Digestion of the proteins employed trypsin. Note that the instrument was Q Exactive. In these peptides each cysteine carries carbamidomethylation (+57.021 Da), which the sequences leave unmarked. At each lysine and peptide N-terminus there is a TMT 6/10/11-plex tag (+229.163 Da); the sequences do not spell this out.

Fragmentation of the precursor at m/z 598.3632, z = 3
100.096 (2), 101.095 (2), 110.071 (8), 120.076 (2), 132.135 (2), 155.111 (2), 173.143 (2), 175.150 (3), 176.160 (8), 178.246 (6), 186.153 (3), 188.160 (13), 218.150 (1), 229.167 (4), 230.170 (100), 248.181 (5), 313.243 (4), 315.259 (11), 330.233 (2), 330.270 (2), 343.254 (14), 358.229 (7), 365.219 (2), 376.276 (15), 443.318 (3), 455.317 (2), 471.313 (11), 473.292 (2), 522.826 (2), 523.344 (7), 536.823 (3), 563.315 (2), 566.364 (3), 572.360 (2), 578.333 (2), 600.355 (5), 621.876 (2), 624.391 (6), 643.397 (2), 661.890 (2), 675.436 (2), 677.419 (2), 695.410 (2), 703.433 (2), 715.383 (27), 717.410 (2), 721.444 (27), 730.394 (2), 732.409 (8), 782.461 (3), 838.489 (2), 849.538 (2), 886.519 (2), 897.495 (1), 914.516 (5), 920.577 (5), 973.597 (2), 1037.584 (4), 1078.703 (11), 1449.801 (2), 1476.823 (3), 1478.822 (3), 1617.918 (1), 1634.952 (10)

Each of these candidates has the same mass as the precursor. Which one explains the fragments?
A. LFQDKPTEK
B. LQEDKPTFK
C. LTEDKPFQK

B, LQEDKPTFK. Looking at matched b and y ions, we get 3 for A, 11 for B and 2 for C.

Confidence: confident
Assigned peaks:
* 230.17 = whole tag
* 721.44 = y4
* 715.38 = b4
* 376.28 = y1
* 343.25 = b1
* 315.26 = a1
* 1078.70 = y5
* 471.31 = b2
* 523.34 = y2
* 624.39 = y3
* 600.36 = b3
* 443.32 = a2
* 536.82 = b5^2
* 572.36 = a3
* 661.89 = y7^2
* 703.43 = y4-H2O
* 730.39 = int(QEDK)
* 717.41 = y8-NH3^2